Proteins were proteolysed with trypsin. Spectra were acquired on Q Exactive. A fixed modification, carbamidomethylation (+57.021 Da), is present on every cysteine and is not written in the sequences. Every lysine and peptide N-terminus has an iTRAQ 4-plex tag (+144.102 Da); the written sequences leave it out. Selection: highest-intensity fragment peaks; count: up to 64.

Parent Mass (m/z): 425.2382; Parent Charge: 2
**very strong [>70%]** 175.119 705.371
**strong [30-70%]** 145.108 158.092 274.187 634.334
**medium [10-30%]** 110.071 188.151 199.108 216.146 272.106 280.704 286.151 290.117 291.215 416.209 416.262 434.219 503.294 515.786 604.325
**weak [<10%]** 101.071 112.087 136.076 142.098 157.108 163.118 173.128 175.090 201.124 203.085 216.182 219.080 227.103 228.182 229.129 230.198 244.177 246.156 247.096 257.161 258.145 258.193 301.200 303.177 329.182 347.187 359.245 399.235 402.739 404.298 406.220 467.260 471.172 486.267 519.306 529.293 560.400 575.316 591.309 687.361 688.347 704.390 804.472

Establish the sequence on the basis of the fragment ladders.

In neutral form, the 2+ precursor at m/z 425.2382 has a mass of 848.462 Da.

Stepping through the y ions from the C-terminus, beginning from water plus a proton (19.018):
y1 175.119: +156.101 = R
y2 246.156: +71.037 = A
y3 303.177: +57.021 = G
y4 416.262: +113.085 = L/I
y5 503.294: +87.032 = S
y6 634.334: +131.040 = M
The last y ion falls 215.14 short of MH+, which corresponds to A with the terminal +144.10

Take a proton (1.007) as the start and read the b series from the N-terminus:
b1 216.146: +215.139 = A with the terminal +144.10
b2 347.187: +131.041 = M
b3 434.219: +87.032 = S
b5 604.325: +170.106 = maybe A + V, or G + L/I; order not shown
Step from the final b ion to the whole peptide (MH+ - H2O): 227.13 = maybe A + R, or L/I + N, or Q + V; order not shown

Record: peptide AMSIGAR, matched; mass 848.466 Da, calculated. The steps do not tell L from I, so the letters chosen there are not shown by the ladders.

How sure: 99%
Peak assignments: {"y1": 175.119, "intact tag": 145.108, "y6": 634.334, "y1-NH3": 158.092, "y3-NH3": 286.151, "b3": 434.219, "y5": 503.294, "b3-H2O": 416.209, "b1": 216.146, "a1": 188.151, "b5": 604.325, "y4": 416.262, "y4-NH3": 399.235, "y3": 303.177, "y2-NH3": 229.129, "imm(R-NH3)": 112.087, "internal SI-CO": 173.128, "b2": 347.187, "internal SIG": 258.145, "a3": 406.220, "b4-H2O": 529.293, "y2": 246.156, "internal SI": 201.124, "internal MS": 219.080, "y5-NH3": 486.267, "y1-H2O": 157.108, "internal SIGA": 329.182}